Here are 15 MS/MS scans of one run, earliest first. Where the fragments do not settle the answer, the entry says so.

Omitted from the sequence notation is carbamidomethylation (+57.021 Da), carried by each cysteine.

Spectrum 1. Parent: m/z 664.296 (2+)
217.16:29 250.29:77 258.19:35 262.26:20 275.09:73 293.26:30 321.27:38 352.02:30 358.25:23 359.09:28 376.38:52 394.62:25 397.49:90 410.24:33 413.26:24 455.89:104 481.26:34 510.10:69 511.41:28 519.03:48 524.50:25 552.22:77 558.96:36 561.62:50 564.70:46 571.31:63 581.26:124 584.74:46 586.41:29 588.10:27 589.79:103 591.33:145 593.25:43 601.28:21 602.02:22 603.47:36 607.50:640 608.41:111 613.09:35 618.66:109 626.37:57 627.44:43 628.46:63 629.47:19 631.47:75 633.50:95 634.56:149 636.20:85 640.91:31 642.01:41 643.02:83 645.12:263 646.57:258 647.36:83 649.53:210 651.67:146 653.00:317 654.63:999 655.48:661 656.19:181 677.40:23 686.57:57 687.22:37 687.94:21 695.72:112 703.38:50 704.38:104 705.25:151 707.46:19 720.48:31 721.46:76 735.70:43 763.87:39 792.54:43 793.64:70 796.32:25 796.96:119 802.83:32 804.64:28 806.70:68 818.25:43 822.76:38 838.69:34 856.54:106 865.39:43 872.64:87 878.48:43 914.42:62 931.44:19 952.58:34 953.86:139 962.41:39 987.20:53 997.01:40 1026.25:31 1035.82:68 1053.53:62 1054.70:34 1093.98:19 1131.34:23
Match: CNTCGQPITDR(+6.02)
Est. probability: 99%
Modified residues: a heavy SILAC label on R11
Calculated monoisotopic mass: 1326.5752 Da
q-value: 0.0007
Protein: Zyxin (Zyx, Q62523)
Fragment annotation: y5 607.50, y5 isotope 608.41, b2 275.09, b8-NH3 914.42, y9 1053.53, y7 792.54, b5 593.25, b7 818.25, b2-NH3 258.19, y8 952.58, y9 isotope 1054.70, b3-NH3 359.09, b3-H2O 358.25, b8 931.44

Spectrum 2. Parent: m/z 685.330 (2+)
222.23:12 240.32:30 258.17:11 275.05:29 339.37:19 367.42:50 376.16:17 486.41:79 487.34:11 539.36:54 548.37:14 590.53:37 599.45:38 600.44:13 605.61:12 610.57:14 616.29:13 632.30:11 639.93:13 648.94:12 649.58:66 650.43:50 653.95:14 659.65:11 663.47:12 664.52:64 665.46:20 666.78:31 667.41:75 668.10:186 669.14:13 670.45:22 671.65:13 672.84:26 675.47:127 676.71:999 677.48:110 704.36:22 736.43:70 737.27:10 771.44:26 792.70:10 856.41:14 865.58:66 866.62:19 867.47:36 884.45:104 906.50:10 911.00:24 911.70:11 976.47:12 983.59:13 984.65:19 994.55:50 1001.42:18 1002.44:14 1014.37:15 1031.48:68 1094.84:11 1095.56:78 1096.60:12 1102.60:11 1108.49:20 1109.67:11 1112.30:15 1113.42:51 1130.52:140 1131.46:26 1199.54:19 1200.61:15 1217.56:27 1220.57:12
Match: CNTEEHIFVSK(+6.02)
Est. probability: 99%
Modified residues: a heavy SILAC label on K11
Calculated monoisotopic mass: 1368.6439 Da
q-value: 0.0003
Protein: Lysosome-associated membrane glycoprotein 1 (Lamp1, P11438)
Fragment annotation: precursor-H2O^2 676.71, b9 1130.52, b7 884.45, y4 486.41, y9 1095.56, y6 736.43, b8 1031.48, y7 865.58, y9-H2O^2 539.36, y8 994.55, y5 599.45, b7-NH3 867.47, y2 240.32, b2 275.05, b10 1217.56, b9 isotope 1131.46, b6 771.44, y7 isotope 866.62, y5 isotope 600.44, y9 isotope 1096.60, y4 isotope 487.34, y6 isotope 737.27

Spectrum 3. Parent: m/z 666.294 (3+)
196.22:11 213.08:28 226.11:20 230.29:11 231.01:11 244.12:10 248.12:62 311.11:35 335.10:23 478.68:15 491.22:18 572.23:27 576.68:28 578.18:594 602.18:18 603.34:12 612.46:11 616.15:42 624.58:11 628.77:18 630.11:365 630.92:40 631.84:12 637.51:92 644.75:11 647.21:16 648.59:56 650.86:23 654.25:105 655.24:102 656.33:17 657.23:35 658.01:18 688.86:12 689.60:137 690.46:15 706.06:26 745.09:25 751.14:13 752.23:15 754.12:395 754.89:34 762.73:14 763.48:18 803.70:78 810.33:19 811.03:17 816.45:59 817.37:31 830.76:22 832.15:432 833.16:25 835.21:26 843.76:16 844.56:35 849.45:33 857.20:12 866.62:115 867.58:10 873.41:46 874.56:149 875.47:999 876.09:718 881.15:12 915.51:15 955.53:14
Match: SCSGVEFSTSGHAYTDTGK(+6.02)
Est. probability: 99%
Modified residues: a heavy SILAC label on K19
Calculated monoisotopic mass: 1995.8576 Da
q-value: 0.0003
Protein: Non-selective voltage-gated ion channel VDAC3 (Vdac3, Q60931)
Fragment annotation: y17^2 875.47, y16^2 832.15, y14^2 754.12, y13^2 689.60, y17-H2O^2 866.62, b13^2 654.25, y18^3 637.51, y15^2 803.70, b2 248.12, y3 311.11, y11^2 572.23, b3 335.10

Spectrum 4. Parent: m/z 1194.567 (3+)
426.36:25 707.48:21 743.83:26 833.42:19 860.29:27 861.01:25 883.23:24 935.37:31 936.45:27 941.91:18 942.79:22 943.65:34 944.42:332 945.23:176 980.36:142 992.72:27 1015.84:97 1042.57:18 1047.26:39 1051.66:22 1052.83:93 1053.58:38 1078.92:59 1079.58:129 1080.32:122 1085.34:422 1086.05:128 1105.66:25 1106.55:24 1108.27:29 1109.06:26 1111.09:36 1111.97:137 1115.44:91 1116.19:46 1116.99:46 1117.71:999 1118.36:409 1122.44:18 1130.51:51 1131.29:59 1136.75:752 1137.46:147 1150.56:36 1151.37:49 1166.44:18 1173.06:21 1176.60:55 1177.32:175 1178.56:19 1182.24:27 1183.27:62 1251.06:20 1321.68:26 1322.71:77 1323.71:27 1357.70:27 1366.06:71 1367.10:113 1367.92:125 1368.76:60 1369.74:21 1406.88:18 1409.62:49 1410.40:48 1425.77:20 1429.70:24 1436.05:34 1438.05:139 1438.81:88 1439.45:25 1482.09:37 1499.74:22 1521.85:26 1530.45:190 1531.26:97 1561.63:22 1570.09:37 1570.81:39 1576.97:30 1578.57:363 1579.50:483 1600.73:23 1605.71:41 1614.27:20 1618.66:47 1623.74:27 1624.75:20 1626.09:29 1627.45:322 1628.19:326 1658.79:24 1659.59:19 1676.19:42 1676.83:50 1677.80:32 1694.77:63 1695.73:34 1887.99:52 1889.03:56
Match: SSGPPPPSGSSGSEAAAGAAAPASQHPATGTGAVQTEAMK(+6.02)
Est. probability: 99%
Modified residues: a heavy SILAC label on K40
Calculated monoisotopic mass: 3580.6795 Da
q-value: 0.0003
Fragment annotation: y37^3 1117.71, y38^3 1136.75, y36^3 1085.34, y35^2 1578.57, y19^2 944.42, y36^2 1627.45, y34^2 1530.45, y26-H2O^2 1177.32, y20^2 980.36, y32^2 1438.05, y37-H2O^3 or y37-NH3^3 1111.97, y23^2 1079.58, y14 1367.92, y21^2 1015.84, y35^3 1052.83, y24^2 1115.44, y29^2 1322.71, y30^2 1366.06, b21 1694.77, y14 isotope 1368.76, y19 isotope 1889.03, y19 1887.99, y31^2 1409.62, y25^2 1150.56, b21 isotope 1695.73, b26^2 1108.27, b20 1623.74, b31^2 1321.68, b8 707.48, b20 isotope 1624.75

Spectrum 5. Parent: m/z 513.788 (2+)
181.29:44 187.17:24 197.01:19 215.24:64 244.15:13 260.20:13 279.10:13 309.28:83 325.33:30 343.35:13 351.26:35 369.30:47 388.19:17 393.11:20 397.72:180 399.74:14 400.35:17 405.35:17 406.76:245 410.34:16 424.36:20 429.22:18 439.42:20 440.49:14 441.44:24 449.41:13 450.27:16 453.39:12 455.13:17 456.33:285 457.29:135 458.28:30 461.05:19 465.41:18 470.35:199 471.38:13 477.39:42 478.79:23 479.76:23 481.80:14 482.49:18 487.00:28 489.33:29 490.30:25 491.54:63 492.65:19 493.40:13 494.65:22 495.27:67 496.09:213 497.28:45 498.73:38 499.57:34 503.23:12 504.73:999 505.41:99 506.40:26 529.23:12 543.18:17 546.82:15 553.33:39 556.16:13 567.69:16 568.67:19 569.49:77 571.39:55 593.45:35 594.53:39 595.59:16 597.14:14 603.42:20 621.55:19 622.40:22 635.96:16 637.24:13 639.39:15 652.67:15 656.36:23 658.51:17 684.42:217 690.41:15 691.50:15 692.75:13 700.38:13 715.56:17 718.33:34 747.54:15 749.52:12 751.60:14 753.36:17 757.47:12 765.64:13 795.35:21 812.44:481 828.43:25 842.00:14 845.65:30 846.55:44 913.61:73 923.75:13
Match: ITQDIFQR(+6.02)
Est. probability: 99%
Modified residues: a heavy SILAC label on R8
Calculated monoisotopic mass: 1025.5601 Da
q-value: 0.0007
Protein: Methionine--tRNA ligase, cytoplasmic (Mars1, Q68FL6)
Fragment annotation: precursor-H2O^2 504.73, y6 812.44, y3 456.33, y6^2 406.76, y5 684.42, y6-H2O^2 397.72, y2 309.28, y4 569.49, y7 913.61, b2 215.24, b5 571.39, b7 846.55, y1 181.29, b5-H2O 553.33, b4 458.28, b3-H2O 325.33, b7-H2O 828.43, a2 187.17

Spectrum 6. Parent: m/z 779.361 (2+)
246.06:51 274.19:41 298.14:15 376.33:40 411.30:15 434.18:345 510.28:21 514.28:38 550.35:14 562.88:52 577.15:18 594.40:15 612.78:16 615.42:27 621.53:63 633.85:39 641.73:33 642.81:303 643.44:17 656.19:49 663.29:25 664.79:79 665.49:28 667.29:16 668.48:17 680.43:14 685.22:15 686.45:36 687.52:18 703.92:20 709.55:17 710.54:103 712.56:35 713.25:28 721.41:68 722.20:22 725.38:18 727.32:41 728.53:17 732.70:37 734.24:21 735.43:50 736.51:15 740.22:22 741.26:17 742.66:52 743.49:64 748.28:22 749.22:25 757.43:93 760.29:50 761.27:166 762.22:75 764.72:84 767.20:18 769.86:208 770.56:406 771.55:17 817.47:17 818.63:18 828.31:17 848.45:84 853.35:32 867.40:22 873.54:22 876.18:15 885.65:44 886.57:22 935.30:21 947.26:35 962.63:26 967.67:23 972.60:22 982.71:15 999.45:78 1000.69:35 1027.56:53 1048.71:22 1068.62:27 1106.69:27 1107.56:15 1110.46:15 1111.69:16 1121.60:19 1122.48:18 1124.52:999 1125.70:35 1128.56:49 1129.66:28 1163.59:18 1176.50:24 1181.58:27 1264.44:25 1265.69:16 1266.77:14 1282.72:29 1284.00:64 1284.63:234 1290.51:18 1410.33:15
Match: CICPPGYSLQNDK(+6.02)
Est. probability: 99%
Modified residues: a heavy SILAC label on K13
Calculated monoisotopic mass: 1556.7059 Da
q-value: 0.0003
Protein: Fibrillin-1 (Fbn1, Q61554)
Fragment annotation: y10 1124.52, precursor-H2O^2 770.56, b3 434.18, y11^2 642.81, y11 1284.63, y6 710.54, b7 848.45, y9 1027.56, y10^2 562.88, a2 246.06, b2 274.19, y10 isotope 1125.70, b10 1176.50, y7 873.54, y4 510.28, b8 935.30

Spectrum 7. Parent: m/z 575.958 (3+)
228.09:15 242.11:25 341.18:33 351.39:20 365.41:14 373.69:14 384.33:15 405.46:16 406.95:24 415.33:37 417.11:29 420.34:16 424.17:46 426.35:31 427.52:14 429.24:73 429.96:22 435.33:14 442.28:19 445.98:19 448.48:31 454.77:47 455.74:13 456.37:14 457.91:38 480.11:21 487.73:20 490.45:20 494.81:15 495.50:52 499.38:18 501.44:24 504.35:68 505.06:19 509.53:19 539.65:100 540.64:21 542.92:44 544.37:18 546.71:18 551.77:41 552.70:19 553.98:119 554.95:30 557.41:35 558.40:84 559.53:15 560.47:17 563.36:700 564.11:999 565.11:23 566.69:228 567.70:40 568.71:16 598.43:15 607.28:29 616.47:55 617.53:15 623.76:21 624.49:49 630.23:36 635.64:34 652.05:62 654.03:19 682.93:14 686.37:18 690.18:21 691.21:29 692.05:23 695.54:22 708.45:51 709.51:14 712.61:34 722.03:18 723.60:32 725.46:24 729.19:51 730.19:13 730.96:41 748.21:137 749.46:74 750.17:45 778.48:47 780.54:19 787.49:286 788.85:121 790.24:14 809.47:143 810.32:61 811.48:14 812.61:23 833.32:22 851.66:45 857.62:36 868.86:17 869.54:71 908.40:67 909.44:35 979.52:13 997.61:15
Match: FHVMDVQGSTEASAIK(+6.02)
Est. probability: 99%
Modified residues: a heavy SILAC label on K16
Calculated monoisotopic mass: 1724.8499 Da
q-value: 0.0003
Protein: Protein disulfide-isomerase A4 (Pdia4, P08003)
Fragment annotation: b15^2 787.49, y9 869.54, y5 495.50, y6 624.49, b5 630.23, y7 725.46, y8^2 406.95, y8 812.61

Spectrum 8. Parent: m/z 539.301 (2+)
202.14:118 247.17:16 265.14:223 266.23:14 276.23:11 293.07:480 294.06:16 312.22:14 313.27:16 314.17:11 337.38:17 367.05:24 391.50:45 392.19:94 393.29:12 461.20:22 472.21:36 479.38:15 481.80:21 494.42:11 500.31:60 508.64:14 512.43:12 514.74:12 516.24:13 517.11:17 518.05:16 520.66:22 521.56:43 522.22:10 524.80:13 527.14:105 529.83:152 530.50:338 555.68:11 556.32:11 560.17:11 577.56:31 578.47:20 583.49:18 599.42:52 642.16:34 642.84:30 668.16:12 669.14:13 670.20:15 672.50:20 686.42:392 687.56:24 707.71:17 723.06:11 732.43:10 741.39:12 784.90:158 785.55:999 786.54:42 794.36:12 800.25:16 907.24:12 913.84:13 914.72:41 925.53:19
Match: YEVSVYALK(+6.02)
Est. probability: 99%
Modified residues: a heavy SILAC label on K9
Calculated monoisotopic mass: 1076.5849 Da
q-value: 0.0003
Protein: Fibronectin (Fn1, P11276)
Fragment annotation: y7 785.55, b2 293.07, y6 686.42, precursor-H2O^2 530.50, a2 265.14, b3 392.19, y4 500.31, y5 599.42, y7 isotope 786.54, y6 isotope 687.56, b4-H2O 461.20, b3 isotope 393.29

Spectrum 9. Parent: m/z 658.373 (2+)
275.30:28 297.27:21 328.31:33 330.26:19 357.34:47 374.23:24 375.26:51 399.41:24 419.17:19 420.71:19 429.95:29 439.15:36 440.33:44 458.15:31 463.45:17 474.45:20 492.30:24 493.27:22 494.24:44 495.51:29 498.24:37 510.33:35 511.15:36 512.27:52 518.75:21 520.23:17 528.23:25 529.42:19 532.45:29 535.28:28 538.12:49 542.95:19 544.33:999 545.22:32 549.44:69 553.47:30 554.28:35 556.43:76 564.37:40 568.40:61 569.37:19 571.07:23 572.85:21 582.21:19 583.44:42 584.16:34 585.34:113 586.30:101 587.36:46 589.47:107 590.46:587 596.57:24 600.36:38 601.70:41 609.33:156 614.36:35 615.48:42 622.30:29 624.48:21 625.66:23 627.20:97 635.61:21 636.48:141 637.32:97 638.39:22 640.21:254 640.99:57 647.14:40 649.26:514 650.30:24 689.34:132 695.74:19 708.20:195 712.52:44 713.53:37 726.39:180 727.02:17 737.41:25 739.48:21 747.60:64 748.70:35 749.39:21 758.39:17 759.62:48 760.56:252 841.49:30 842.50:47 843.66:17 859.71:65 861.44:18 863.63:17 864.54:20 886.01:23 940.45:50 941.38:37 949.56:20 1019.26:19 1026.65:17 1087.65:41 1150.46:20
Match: EVPMVAVPPVGSK(+6.02)
Est. probability: 99%
Modified residues: a heavy SILAC label on K13
Calculated monoisotopic mass: 1314.7313 Da
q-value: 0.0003
Protein: Ribosome-binding protein 1 (Rrbp1, Q99PL5)
Fragment annotation: y11^2 544.33, y6 590.46, precursor-H2O^2 649.26, y8 760.56, b7 726.39, b6-H2O 609.33, y7 689.34, b6 627.20, b5 556.43, y9 859.71, y11 1087.65, y3 297.27

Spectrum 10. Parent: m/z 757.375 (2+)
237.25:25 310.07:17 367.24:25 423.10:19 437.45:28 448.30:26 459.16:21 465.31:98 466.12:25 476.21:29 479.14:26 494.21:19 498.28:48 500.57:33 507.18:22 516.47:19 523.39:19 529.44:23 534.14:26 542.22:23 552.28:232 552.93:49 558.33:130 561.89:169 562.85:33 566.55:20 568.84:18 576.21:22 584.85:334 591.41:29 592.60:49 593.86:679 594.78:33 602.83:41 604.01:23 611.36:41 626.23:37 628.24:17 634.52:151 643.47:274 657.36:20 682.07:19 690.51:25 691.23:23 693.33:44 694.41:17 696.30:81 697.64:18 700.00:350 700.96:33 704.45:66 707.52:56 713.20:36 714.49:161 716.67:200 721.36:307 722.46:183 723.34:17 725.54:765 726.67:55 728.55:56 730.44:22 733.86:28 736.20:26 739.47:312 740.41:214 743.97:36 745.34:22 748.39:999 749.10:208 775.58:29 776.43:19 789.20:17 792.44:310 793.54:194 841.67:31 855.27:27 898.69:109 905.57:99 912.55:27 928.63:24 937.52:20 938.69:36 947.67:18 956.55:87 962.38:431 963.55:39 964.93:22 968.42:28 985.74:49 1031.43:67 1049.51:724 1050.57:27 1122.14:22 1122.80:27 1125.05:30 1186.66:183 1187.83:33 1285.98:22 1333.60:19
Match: DIVHSGLAYTM(+15.99)ER(+6.02)
Est. probability: 99%
Modified residues: oxidation on M11 and a heavy SILAC label on R13
Calculated monoisotopic mass: 1512.7338 Da
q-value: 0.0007
Protein: Glutamate dehydrogenase 1, mitochondrial (Glud1, P26443)
Fragment annotation: precursor-H2O^2 748.39, y9 1049.51, y10^2 593.86, y8 962.38, y12^2 700.00, y10-H2O^2 584.85, y6 792.44, y5 721.36, y11^2 643.47, b5 552.28, b7 722.46, y10 1186.66, y11-H2O^2 634.52, y4 558.33, y7 905.57, b4 465.31, b9 956.55, y8 isotope 963.55, y10 isotope 1187.83, b6-H2O 591.41, y9 isotope 1050.57, b4 isotope 466.12, b7 isotope 723.34

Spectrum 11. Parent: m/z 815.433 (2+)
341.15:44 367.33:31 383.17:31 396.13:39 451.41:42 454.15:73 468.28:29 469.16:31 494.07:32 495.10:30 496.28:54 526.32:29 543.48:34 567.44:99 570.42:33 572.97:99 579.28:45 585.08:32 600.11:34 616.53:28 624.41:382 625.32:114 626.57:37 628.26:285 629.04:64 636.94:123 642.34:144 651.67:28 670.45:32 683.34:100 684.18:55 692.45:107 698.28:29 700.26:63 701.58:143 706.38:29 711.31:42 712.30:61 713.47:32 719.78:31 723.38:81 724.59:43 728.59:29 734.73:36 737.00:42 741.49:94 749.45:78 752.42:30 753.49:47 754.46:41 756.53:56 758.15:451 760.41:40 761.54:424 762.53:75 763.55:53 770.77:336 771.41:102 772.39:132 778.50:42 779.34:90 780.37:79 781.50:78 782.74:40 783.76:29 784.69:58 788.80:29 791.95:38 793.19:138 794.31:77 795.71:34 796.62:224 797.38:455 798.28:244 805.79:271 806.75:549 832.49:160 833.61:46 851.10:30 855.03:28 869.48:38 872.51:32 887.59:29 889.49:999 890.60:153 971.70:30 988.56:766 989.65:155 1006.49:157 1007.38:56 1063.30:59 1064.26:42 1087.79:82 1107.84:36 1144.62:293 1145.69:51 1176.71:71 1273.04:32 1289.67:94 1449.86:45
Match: DLEQGVVGAHGLLCR(+6.02)
Est. probability: 90%
Modified residues: a heavy SILAC label on R15
Calculated monoisotopic mass: 1628.8400 Da
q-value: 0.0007
Protein: Glyoxylate reductase/hydroxypyruvate reductase (Grhpr, Q91Z53)
Fragment annotation: y8 889.49, y9 988.56, precursor-H2O^2 806.75, y14^2 758.15, y6 761.54, y5 624.41, y11 1144.62, y7 832.49, b10 1006.49, y9 isotope 989.65, y8 isotope 890.60, b6 642.34, y13^2 701.58, y12^2 636.94, y13-H2O^2 692.45, y11^2 572.97, y4 567.44, b7 741.49, b13 1289.67, y10 1087.79, b7-H2O 723.38, y6 isotope 762.53, b12 1176.71, b10 isotope 1007.38, y11 isotope 1145.69, y7 isotope 833.61, b14 1449.86, y2 341.15, b9 869.48, y8-NH3 872.51, b4-NH3 469.16, b5-NH3 526.32, b4-H2O 468.28

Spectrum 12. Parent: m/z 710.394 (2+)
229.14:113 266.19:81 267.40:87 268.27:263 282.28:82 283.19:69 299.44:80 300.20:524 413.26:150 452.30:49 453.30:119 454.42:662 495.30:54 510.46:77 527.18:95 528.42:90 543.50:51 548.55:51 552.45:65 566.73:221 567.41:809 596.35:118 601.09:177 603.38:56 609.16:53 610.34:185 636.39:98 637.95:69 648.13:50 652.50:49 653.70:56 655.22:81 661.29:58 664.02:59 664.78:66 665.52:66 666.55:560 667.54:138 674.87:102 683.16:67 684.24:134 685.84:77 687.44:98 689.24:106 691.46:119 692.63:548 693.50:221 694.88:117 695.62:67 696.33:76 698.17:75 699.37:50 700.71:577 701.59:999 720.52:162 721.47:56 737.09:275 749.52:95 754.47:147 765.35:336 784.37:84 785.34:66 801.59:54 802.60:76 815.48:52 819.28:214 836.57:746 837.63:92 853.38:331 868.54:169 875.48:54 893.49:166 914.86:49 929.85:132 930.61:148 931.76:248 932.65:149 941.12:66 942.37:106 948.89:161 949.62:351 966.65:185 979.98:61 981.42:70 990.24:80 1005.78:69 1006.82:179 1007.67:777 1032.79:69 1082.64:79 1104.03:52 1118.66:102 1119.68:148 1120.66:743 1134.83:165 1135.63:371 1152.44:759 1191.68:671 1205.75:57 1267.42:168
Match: NNALNQVVLWDK(+6.02)
Est. probability: 90%
Modified residues: a heavy SILAC label on K12
Calculated monoisotopic mass: 1418.7613 Da
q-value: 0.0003
Protein: Signal peptidase complex subunit 3 (Spcs3, Q6ZWQ7)
Fragment annotation: precursor-H2O^2 701.59, y4 567.41, y8 1007.67, b10 1152.44, y9 1120.66, y10 1191.68, y3 454.42, y5 666.55, b3 300.20, b9-NH3 949.62, y6 765.35, b8 853.38, y2 268.27, b9 966.65, y7 893.49, b4 413.26, b7 754.47, y5 isotope 667.54, y10^2 596.35, b2 229.14, b5 527.18, b3-H2O 282.28, b6 655.22, b5-NH3 510.46, y7-H2O 875.48

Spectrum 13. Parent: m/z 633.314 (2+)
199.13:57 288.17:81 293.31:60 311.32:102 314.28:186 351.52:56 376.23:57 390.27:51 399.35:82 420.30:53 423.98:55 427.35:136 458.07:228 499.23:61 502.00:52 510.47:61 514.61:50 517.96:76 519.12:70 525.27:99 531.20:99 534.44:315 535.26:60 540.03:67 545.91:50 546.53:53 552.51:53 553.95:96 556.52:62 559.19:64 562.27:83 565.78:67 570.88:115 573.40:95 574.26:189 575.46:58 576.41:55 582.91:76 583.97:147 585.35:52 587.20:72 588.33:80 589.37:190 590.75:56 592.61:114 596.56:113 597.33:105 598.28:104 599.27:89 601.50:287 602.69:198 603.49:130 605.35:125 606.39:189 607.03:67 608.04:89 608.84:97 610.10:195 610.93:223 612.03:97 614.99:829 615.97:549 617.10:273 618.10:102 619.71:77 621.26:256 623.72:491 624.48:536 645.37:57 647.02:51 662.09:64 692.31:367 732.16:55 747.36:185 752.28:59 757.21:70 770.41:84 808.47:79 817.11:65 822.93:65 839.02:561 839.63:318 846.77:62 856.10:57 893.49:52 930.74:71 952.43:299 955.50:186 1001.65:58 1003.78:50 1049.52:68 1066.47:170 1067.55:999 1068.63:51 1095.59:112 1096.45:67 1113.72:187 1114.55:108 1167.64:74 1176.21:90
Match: none found

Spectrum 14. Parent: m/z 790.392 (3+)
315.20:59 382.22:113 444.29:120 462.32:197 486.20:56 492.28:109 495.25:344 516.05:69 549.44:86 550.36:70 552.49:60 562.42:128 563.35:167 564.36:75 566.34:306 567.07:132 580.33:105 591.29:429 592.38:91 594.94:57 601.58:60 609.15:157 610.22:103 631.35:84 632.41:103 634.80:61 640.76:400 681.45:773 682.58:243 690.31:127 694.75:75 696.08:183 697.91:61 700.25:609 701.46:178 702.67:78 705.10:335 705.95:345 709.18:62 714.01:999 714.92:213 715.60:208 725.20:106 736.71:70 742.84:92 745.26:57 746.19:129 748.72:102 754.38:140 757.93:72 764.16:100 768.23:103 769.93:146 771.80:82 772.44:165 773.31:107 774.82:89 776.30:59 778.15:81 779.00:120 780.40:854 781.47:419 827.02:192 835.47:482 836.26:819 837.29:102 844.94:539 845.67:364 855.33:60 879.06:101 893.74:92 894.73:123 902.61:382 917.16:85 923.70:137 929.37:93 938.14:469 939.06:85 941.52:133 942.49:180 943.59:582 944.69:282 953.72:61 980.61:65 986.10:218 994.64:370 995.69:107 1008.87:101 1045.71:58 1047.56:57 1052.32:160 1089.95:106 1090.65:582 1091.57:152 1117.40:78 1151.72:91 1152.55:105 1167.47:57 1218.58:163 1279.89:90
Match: YDGNHIPGSPLQFYVDAINSR(+6.02)
Est. probability: 99%
Modified residues: a heavy SILAC label on R21
Calculated monoisotopic mass: 2368.1543 Da
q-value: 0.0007
Protein: Filamin-C (Flnc, Q8VHX6)
Fragment annotation: b13^2 714.01, y7 780.40, y6 681.45, b6 700.25, y8 943.59, y9 1090.65, b15^2 844.94, y15^2 835.47, b17^2 938.14, y7 isotope 781.47, b12^2 or y17^3 640.76, b16^2 902.61, b18^2 994.64, y4 495.25, y5 566.34, y8 isotope 944.69, y6 isotope 682.58, y10 1218.58, y9 isotope 1091.57, b9 941.52, y3 382.22, b11 1151.72, y19^3 697.91

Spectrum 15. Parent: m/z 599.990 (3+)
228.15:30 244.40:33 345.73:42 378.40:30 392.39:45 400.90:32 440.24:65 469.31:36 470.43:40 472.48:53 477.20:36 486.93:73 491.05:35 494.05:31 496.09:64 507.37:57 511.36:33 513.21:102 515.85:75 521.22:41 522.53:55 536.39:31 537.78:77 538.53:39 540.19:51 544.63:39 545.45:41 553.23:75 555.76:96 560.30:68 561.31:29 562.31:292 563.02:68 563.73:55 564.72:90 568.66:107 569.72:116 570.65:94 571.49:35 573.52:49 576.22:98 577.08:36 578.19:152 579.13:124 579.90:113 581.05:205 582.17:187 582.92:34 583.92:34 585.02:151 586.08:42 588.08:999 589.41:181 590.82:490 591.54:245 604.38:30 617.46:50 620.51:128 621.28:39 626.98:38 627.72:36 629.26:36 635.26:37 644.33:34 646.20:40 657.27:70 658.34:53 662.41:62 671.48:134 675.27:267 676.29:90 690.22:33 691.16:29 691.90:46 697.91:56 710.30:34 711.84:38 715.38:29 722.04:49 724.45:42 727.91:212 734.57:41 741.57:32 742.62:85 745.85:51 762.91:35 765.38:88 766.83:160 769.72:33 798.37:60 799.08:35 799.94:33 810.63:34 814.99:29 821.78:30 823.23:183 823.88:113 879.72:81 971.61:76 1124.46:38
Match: SCENLAPFSTALQLLK(+6.02)
Est. probability: 90%
Modified residues: a heavy SILAC label on K16
Calculated monoisotopic mass: 1796.9438 Da
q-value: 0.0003
Protein: Aminoacyl tRNA synthase complex-interacting multifunctional protein 2 (Aimp2, Q8R010)
Fragment annotation: y10^2 562.31, b6 675.27, b11-H2O^2 581.05, b15^2 823.23, b14^2 766.83, y5 620.51, a5 576.22, b6 isotope 676.29, y8 879.72, y4 507.37, b4 491.05, b5 604.38

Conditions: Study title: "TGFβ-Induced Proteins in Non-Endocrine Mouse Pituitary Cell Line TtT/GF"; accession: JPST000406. Taxon: Mus musculus. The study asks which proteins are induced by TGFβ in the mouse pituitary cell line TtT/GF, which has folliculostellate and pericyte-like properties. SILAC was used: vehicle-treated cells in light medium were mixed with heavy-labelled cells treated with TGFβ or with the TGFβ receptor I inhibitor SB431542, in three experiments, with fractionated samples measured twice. Experimental condition: strain: TtT/GF; material: cultured cells; silac mix: vehicle (light) and TGFβ (heavy); fraction: fraction 8. Enzyme used for proteolysis: trypsin. The mass spectrometer used for acquisition was LTQ Orbitrap. The fragment scans are low resolution (about ±0.5 m/z).